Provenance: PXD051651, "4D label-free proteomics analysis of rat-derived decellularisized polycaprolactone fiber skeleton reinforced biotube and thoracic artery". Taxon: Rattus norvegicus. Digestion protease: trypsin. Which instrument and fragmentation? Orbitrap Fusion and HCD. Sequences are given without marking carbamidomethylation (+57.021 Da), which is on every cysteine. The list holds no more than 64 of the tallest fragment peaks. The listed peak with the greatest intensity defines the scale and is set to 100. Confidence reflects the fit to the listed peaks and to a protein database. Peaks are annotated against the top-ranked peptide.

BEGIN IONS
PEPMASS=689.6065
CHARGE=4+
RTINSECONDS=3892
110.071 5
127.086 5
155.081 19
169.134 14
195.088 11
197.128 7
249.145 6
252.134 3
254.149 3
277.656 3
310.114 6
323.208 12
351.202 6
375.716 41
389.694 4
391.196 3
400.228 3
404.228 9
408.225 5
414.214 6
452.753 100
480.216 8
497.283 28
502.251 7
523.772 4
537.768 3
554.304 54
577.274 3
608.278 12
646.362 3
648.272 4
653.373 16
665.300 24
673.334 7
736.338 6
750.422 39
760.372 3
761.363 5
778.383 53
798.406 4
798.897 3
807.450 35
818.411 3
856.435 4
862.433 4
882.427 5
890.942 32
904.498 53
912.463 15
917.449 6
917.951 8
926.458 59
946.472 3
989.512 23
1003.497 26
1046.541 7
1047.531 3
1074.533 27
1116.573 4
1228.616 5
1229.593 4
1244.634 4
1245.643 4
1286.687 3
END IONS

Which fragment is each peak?
  110.071 immonium H
  127.086 internal-PG-CO
  155.081 internal-PG
  169.134 internal-PV-CO
  195.088 b2
  197.128 internal-PV
  249.145 y5 2+
  252.134 internal-PGP
  254.149 internal-GPV
  277.656 y6 2+
  310.114 b3
  351.202 internal-PGPV
  375.716 y8 2+
  389.694 b8 2+
  400.228 y4
  404.228 y9 2+
  408.225 internal-PGPVG
  452.753 y10 2+
  480.216 b5
  497.283 y5
  554.304 y6
  608.278 b6
  648.272 b7-NH3
  653.373 y7
  665.300 b7
  750.422 y8
  760.372 b8-H2O
  761.363 b8-NH3
  778.383 b8
  798.406 b17 2+
  807.450 y9
  862.433 b18 2+
  882.427 b19-NH3 2+
  890.942 b19 2+
  904.498 y10
  917.449 b20-H2O 2+
  917.951 b20-NH3 2+
  926.458 b20 2+
  989.512 y22 2+
  1003.497 b22 2+
  1116.573 b12
  1286.687 b14

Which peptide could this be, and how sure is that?
#1 GHN(+0.98)GLQGLPGLAGLHGDQGAPGPVGPAGPR - 95%

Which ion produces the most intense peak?
m/z 452.753, ion y10 2+, the last 10 residues (PGPVGPAGPR), charge 2+.

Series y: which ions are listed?
y4, y5, y6, y7, y8, y9, y10 and y22.

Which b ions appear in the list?
b2, b3, b5, b6, b7, b8, b12, b14, b17, b18, b19, b20 and b22.